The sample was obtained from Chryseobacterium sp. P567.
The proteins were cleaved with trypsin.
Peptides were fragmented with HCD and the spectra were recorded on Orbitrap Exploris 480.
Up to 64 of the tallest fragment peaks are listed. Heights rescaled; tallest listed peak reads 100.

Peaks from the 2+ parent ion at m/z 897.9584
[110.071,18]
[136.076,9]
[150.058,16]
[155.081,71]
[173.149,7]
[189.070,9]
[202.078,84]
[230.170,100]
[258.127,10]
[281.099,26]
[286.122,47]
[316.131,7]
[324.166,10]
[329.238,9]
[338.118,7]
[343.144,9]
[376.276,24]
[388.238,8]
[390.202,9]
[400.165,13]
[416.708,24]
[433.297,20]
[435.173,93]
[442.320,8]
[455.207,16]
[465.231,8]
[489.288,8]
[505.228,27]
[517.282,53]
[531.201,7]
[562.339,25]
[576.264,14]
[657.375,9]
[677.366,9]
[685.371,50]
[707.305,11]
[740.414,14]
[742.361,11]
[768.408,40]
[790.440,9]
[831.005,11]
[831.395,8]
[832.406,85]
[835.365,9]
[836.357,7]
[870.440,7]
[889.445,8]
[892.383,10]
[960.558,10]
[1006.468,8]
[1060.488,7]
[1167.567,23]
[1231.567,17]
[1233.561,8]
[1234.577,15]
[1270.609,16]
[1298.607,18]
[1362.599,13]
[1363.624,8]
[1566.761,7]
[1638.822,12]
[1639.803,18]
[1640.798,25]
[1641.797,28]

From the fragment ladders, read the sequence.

The 2+ precursor at m/z 897.9584 corresponds to a neutral mass of 1793.902 Da.

y-ion series, C-terminus onward, starting at 19.018 (water plus a proton):
y1 376.276: +357.258 = K(+229.16)
y2 433.297: +57.021 = G
y3 562.339: +129.042 = E
y4 677.366: +115.027 = D
y5 790.440: +113.074 = L/I
y7 960.558: +170.118 = a gap, perhaps A + V, or G + L/I
Delta mass, final y ion to intact peptide (MH+): 834.35 = unidentified residues

In the b series, reading runs from the N-terminus and begins at a proton (1.007):
b1 390.202: +389.195 = C(+57.02) with the terminal +229.16
b2 505.228: +115.026 = D
b3 576.264: +71.036 = A
b4 707.305: +131.041 = M
b5 835.365: +128.060 = Q
b6 892.383: +57.018 = G

Joining the ladders at b 892.383 and y 790.440: 113.09 = L/I

The peptide in the match is [TMT6plex]-C[Carbamidomethyl]DAMQGLLDEGK[TMT6plex], at 1793.906 Da by calculation. The ladders do not distinguish L from I.

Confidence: 0.99
What each peak is:
230.170	tag ion
376.276	y1
390.202	b1
433.297	y2
505.228	b2
562.339	y3
576.264	b3
677.366	y4
707.305	b4
790.440	y5
835.365	b5
889.445	precursor-NH3 2+
892.383	b6
960.558	y7